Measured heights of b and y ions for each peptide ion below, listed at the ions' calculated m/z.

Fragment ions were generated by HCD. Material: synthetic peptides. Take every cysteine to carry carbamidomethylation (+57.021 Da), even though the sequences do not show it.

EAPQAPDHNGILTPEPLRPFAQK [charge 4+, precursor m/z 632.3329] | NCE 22
147.113 ... 2 "y1"
201.087 ... 18 "b2"
394.893 ... 10 "y10^3"
426.198 ... 3 "b4"
428.575 ... 4 "y11^3"
478.787 ... 11 "y8^2"
497.235 ... 6 "b5"
565.765 ... 4 "b11^2"
591.835 ... 50 "y10^2"
606.672 ... 5 "y16^3"
622.307 ... 4 "b12^2"
642.359 ... 37 "y11^2"
645.015 ... 3 "y17^3"
677.365 ... 100 "y18^3"
698.901 ... 75 "y12^2"
701.044 ... 55 "y19^3"
743.731 ... 10 "y20^3"
755.443 ... 5 "y13^2"
776.082 ... 88 "y21^3"

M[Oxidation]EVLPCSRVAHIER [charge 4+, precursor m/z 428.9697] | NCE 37
175.119 ... 40 "y1"
209.126 ... 2 "y3^2"
277.085 ... 5 "b2"
277.656 ... 5 "y4^2"
304.162 ... 18 "y2"
376.154 ... 3 "b3"
376.529 ... 1 "y9^3"
408.880 ... 35 "y10^3"
417.246 ... 28 "y3"
440.759 ... 2 "y7^2"
484.275 ... 18 "y8^2"
554.305 ... 10 "y4"
564.291 ... 55 "y9^2"
612.817 ... 100 "y10^2"
625.342 ... 9 "y5"
669.359 ... 9 "y11^2"
724.410 ... 12 "y6"

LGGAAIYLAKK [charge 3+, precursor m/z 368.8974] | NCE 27
147.113 ... 14 "y1"
171.113 ... 12 "b2"
228.134 ... 4 "b3"
230.168 ... 3 "y4^2"
275.208 ... 22 "y2"
299.171 ... 8 "b4"
311.700 ... 9 "y5^2"
346.245 ... 38 "y3"
368.242 ... 8 "y6^2"
370.208 ... 33 "b5"
403.760 ... 20 "y7^2"
439.279 ... 13 "y8^2"
459.329 ... 44 "y4"
467.790 ... 14 "y9^2"
483.293 ... 7 "b6"
496.300 ... 42 "y10^2"
622.392 ... 100 "y5"
646.356 ... 3 "b7"
735.476 ... 44 "y6"
806.513 ... 27 "y7"
877.551 ... 3 "y8"